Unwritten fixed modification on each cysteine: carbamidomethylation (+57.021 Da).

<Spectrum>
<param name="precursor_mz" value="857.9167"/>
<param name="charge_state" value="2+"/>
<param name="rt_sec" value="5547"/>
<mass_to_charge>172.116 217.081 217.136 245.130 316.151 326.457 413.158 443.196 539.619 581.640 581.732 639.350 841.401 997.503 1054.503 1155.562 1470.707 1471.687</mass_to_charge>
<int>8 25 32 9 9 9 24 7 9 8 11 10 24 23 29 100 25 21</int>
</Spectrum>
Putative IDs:
#1 MISEVTGGVSDTISYR, probability 90%
Chemical formula: C72H119N19O27S
Protein match: Allograft inflammatory factor 1-like (Aif1l, Q9EQX4)
Location: 91-106
Protein's organism: Mus musculus
Peak labels: 217.081 is internal-SE | 217.136 is a2 | 245.130 is b2 | 316.151 is internal-SEV | 443.196 is b4-H2O | 639.350 is y5 | 841.401 is y7 | 997.503 is y9 | 1054.503 is y10 | 1155.562 is y11 | 1470.707 is y14

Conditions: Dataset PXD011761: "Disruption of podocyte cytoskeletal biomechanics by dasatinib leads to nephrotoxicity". Sample organism: Mus musculus. The protease used was trypsin. What were the spectra measured on? Q Exactive.